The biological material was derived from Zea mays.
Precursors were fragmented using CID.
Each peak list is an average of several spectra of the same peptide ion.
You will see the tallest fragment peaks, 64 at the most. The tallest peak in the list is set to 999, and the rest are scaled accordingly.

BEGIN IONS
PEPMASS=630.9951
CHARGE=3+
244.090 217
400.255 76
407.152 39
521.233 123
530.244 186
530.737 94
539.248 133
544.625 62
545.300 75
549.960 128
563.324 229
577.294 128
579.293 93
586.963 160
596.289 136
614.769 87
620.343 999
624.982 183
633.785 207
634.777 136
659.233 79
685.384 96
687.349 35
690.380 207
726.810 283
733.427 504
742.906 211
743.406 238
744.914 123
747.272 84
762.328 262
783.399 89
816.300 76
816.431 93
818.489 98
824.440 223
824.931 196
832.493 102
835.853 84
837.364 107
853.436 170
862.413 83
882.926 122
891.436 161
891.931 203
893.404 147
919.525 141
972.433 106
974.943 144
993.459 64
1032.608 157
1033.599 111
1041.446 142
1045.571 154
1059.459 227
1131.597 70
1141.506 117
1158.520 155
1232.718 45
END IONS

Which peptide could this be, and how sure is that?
{"DQYN(deam)HSILSVIGYKPR": 0.99}

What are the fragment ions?
563.324: y4
620.343: y5
733.427: y6
832.493: y7
919.525: y8
1032.608: y9
1232.718: y11
685.384: y12^2
742.906: y13^2
824.440: y14^2
549.960: y14^3
244.090: b2
407.152: b3
659.233: b5
972.433: b8
1059.459: b9
1158.520: b10
1041.446: b9-H2O
521.233: b9-H2O^2
1141.506: b10-NH3
624.982: parent-H2O^3
743.406: y13^2 13C
824.931: y14^2 13C
1033.599: y9 13C